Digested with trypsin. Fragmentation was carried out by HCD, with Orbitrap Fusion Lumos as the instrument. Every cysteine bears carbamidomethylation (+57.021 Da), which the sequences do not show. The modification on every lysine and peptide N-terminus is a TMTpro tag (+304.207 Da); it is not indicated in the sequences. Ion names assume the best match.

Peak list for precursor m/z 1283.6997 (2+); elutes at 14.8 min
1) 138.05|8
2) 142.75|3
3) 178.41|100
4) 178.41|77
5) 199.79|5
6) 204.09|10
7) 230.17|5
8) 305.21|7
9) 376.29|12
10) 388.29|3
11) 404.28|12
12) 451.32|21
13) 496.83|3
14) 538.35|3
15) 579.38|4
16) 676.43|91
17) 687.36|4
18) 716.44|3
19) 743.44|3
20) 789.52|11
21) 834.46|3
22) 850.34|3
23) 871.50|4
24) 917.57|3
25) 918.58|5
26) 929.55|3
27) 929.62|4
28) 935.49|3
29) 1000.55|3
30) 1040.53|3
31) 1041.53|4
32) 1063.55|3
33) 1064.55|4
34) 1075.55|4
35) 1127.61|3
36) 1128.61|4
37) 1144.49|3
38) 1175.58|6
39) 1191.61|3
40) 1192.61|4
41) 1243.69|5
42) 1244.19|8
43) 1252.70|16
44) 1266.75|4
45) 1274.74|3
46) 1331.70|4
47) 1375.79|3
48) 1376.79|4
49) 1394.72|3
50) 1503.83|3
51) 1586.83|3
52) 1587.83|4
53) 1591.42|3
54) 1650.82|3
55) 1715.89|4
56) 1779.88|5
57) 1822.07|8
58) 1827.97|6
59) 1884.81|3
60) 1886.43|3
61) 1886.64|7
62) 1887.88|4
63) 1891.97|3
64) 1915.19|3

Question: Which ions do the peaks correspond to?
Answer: 451.32 -> y1+ +K; 579.38 -> y2+ +Q; 676.43 -> y3+ +P; 789.52 -> y4+ +L; 917.57 -> y5+ +Q; 1274.74 -> y8+ +TQQ; 1375.79 -> y9+ +T; 1503.83 -> y10+ +Q; 404.28 -> b1+ +V; 935.49 -> b5+; 1063.55 -> b6+ +Q; 1191.61 -> b7+ +Q; 743.44 -> b4-CH4SO+; 871.50 -> b5-CH4SO+; 1127.61 -> b7-CH4SO+; 376.29 -> a1+; 305.21 -> whole tag; 1064.55 -> b6+ 13C; 1128.61 -> b7-CH4SO+ 13C; 1192.61 -> b7+ 13C; 1376.79 -> y9+ 13C

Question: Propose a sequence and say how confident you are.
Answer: VM(+15.99)QQQQQTTQQQLPQK
Match probability: 0.99

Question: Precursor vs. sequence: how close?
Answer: Calculated m/z: 1283.6988; error: +0.7 ppm.

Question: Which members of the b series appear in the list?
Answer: b1, b5, b6 and b7.

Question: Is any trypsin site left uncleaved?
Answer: No missed cleavages.

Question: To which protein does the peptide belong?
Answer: Splicing factor 3A subunit 1 (SF3A1, Q15459), residues 116 to 131.